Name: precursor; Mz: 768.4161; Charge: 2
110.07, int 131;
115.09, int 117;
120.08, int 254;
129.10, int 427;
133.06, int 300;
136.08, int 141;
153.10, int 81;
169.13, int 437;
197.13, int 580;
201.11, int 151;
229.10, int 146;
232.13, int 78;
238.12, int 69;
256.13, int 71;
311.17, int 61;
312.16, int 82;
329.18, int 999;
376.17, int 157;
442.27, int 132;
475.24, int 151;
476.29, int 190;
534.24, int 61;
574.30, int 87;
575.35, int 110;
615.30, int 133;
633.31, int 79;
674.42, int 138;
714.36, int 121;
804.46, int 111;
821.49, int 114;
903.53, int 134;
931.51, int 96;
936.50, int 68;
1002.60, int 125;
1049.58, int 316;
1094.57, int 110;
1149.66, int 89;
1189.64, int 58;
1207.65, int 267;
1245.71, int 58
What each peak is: y1 = 133.06, y2 = 232.13, y3 = 329.18, y4 = 442.27, y7 = 804.46, y8 = 903.53, y9 = 1002.60, y10 = 1149.66, b3 = 256.13, b5 = 534.24, b6 = 633.31, b9 = 931.51, b10 = 1094.57, b11 = 1207.65, y3-H2O = 311.17, y3-NH3 = 312.16, b3-H2O = 238.12, b6-H2O = 615.30, b7-H2O = 714.36, b11-H2O = 1189.64, int(PV-CO) = 169.13, int(PV) = 197.13, int(PM-CO) = 201.11, int(PM) = 229.10, int(PMF) = 376.17, int(PMFV) = 475.24, int(KAYL) = 476.29, int(PMFVV) = 574.30, F immonium = 120.08, Y immonium = 136.08
Rank 1: GTPMFVVKAYLPVN
Reliability: high, 99%
Modifications: none
Monoisotopic mass: 1534.8218 Da
Explained intensity: 78%
Taxon: Homo sapiens
Order taken from the database: G1-P3, K8-A9

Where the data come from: Species listed for the study: Homo sapiens and Human immunodeficiency virus 1. Sample conditions: strain: CD4.221-C*12:02; material: B lymphoblastoid cells; treatment: HIV-1 NL4-3 PolV472A infection; genotype: virus Pol V472A mutant; time: 3 days post infection; extract: HLA class I peptides (W6/32 immunoprecipitation); fraction: even fraction pool. Digestion protocol: none (no protease). Data were collected on Q Exactive HF.